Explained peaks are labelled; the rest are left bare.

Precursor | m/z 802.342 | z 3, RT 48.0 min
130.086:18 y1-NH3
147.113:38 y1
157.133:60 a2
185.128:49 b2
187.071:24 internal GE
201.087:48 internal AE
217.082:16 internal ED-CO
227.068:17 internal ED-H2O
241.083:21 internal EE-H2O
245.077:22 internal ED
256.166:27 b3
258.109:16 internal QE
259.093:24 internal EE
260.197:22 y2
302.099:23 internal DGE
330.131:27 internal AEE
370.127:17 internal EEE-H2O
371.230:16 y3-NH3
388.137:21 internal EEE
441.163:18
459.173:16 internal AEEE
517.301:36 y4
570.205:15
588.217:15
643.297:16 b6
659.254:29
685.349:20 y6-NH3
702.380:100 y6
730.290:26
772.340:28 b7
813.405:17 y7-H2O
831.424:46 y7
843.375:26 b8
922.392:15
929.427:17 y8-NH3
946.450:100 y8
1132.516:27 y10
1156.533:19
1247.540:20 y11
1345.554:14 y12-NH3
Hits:
1. AIAEEEEAAEDDGEDEGQEQIK 99%
Matched intensity: 88%; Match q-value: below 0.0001; From protein: DEAD/DEAH box helicase domain-containing protein (TGME49_294350, A0A125YTI6); Taxon: Toxoplasma gondii; Neutral mass: 2404.004 Da

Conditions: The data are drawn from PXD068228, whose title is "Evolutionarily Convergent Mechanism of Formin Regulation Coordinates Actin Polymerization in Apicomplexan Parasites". Sample from Toxoplasma gondii ME49. Conditions of this sample: strain: ME49; extract: in-gel tryptic digest. Proteolysis: trypsin. Measured on Orbitrap Eclipse.